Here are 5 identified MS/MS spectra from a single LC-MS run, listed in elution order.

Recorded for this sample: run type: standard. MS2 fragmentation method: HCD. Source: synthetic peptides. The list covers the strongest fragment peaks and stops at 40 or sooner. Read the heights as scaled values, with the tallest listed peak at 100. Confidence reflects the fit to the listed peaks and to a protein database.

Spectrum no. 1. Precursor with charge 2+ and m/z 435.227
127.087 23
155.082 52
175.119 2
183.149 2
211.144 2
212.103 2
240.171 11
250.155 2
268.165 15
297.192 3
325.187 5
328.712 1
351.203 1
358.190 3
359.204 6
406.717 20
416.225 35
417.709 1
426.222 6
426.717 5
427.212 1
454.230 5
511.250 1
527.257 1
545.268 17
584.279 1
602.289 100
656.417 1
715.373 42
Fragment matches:
127.087 → a2+
155.082 → b2+
175.119 → y1+
183.149 → int(PL-CO)
211.144 → int(PL)
240.171 → a3+
250.155 → b3-H2O+
268.165 → b3+
297.192 → a4+
325.187 → b4+
358.190 → y7++
359.204 → y3+
406.717 → y8++
416.225 → y4+
426.222 → precursor-H2O++
426.717 → precursor-NH3++
454.230 → b5+
511.250 → b6+
527.257 → y5-H2O+
545.268 → y5+
584.279 → y6-H2O+
602.289 → y6+
715.373 → y7+
Possible peptides: {"GPLGEGPSR": "99%"}
PTMs: none
Calculated mass: 868.4403 Da

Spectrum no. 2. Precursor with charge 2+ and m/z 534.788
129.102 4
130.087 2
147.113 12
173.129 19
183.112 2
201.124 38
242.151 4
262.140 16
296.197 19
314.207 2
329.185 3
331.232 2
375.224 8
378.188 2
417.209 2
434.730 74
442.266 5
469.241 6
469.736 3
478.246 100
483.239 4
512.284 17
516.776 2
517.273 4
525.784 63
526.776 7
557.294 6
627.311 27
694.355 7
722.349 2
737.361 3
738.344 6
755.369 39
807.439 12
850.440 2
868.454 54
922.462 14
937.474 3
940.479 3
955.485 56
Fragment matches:
129.102 → y1-H2O+
130.087 → y1-NH3+
147.113 → y1+
173.129 → a2+
183.112 → b2-H2O+
201.124 → b2+
242.151 → int(LQ)
262.140 → y2+
296.197 → b3-H2O+
314.207 → b3+
329.185 → int(SLQ)
375.224 → y3+
378.188 → y6++
434.730 → y7++
442.266 → b4+
469.241 → y8-H2O++
469.736 → y8-NH3++
478.246 → y8++
512.284 → y4+
525.784 → precursor-H2O++
557.294 → b5+
627.311 → y5+
694.355 → b6+
737.361 → y6-H2O+
738.344 → y6-NH3+
755.369 → y6+
807.439 → b7+
850.440 → y7-H2O+
868.454 → y7+
922.462 → b8+
937.474 → y8-H2O+
955.485 → y8+
Possible peptides: {"ISLQDHLDK": "99%"}
PTMs: none
Calculated mass: 1067.5611 Da

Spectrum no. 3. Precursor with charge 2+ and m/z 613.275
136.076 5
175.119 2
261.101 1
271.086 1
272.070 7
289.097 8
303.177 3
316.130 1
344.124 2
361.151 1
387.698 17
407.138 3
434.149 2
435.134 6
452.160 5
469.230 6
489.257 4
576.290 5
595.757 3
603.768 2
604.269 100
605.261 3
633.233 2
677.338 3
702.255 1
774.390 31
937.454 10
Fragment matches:
136.076 → imm Y
175.119 → y1+
261.101 → a2+
271.086 → b2-H2O+
272.070 → b2-NH3+
289.097 → b2+
303.177 → y2+
387.698 → y6++
434.149 → b3-H2O+
435.134 → b3-NH3+
452.160 → b3+
469.230 → y7++
489.257 → y3+
576.290 → y4+
604.269 → precursor-H2O++
633.233 → b5-NH3+
677.338 → y5+
774.390 → y6+
937.454 → y7+
Possible peptides: {"QC(cam)YPTSWQR": "99%"}
PTMs: carbamidomethylation on C2
Calculated mass: 1224.5346 Da

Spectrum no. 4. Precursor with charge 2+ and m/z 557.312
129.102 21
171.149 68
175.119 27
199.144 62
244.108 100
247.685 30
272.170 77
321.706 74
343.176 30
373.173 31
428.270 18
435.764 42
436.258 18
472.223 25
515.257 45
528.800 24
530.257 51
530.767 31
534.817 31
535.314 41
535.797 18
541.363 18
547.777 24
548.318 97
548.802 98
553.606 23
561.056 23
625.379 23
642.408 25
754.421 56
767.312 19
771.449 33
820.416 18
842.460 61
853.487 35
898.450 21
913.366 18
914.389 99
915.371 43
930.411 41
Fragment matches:
175.119 → y1+
244.108 → b2+
272.170 → y2+
321.706 → y5++
343.176 → b3+
428.270 → y3+
435.764 → y7++
472.223 → b4+
528.800 → y8++
541.363 → y4+
548.802 → precursor-NH3++
625.379 → y5-NH3+
642.408 → y5+
754.421 → y6-NH3+
771.449 → y6+
842.460 → b7+
853.487 → y7-NH3+
Possible peptides: {"GWVETLRPR": "99%"}
PTMs: none
Calculated mass: 1112.6091 Da

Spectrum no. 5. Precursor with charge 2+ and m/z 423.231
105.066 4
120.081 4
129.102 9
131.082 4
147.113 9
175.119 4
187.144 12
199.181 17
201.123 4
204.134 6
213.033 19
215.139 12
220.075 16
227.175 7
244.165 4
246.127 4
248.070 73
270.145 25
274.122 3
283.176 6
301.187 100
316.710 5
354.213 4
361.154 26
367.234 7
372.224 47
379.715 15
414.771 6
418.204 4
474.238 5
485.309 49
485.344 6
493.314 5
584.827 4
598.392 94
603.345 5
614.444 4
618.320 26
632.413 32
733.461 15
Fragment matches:
129.102 → y1-H2O+
147.113 → y1+
199.181 → int(LL-CO)
204.134 → y2+
220.075 → a2+
227.175 → int(LL)
246.127 → int(C(cam)L-CO)
248.070 → b2+
274.122 → int(C(cam)L)
283.176 → y3-H2O+
301.187 → y3+
354.213 → y4-H2O+
361.154 → b3+
372.224 → y4+
379.715 → y7++
474.238 → b4+
485.309 → y5+
598.392 → y6+
Possible peptides: {"SC(cam)LLAPGK": "99%"}
PTMs: carbamidomethylation on C2
Calculated mass: 844.4477 Da